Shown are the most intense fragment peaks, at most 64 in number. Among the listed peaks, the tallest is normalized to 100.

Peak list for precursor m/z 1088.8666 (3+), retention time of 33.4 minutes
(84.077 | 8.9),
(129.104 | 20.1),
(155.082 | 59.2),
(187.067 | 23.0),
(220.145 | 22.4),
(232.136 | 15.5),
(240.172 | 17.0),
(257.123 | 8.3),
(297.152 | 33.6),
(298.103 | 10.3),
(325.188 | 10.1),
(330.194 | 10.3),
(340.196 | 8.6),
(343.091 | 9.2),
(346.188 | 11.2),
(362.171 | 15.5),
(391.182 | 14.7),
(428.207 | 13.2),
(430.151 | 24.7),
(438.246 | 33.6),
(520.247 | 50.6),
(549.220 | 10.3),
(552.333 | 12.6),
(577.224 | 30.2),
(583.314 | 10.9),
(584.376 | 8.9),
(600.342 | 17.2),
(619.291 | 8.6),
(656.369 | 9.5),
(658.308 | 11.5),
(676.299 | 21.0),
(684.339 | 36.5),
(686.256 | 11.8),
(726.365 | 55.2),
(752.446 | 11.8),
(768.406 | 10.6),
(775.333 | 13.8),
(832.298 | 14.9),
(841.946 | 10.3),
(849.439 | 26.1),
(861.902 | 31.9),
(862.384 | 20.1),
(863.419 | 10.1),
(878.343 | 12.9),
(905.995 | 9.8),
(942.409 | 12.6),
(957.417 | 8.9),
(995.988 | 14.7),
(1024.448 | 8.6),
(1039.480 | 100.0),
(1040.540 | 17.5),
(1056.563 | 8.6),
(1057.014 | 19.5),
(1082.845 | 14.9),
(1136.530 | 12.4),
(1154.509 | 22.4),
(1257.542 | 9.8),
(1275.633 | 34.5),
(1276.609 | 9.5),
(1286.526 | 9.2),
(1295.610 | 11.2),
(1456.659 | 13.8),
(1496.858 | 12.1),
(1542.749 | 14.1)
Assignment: DAQDFVDSIGKVPGLPGLGLMDPSESPYFGR (prob. 0.90)
Modifications: none
Calculated mass: 3263.5809 Da
Precursor mass error: -0.9 ppm
Bonds covered: 13 of 30
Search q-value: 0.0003
Protein match: Uncharacterized protein LOC107964493 (LOC107964493, A0A7M7IG91)
Position in protein: 492-522
Species: Apis mellifera
Residues the ladder does not order: D1-A2, Q3-D4, D7-S8, I9-V12, P13-L15, P16-M21, S26-F29, G30-R31
Annotated peaks:
  155.08 internal-PG
  187.07 b2
  232.14 y2
  298.10 b3-NH3
  325.19 internal-GLPG
  362.17 y3-NH3
  428.21 y7++
  430.15 b4
  520.25 y9++
  549.22 a5
  577.22 b5
  658.31 b6-H2O
  676.30 b6
  726.37 y6
  861.90 y16++
  878.34 b8
  942.41 y8
  1039.48 y9
  1082.85 prec-H2O+++
  1136.53 y10-H2O
  1154.51 y10
  1275.63 b12
  1542.75 b15

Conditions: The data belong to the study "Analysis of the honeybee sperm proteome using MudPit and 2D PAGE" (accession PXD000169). The sample analysed here came from Apis mellifera. Sample details: material: sperm; time: adult male, 2-3 weeks after emergence; method: MudPIT, strong cation exchange then C18, Agilent QTOF. Digest: trypsin.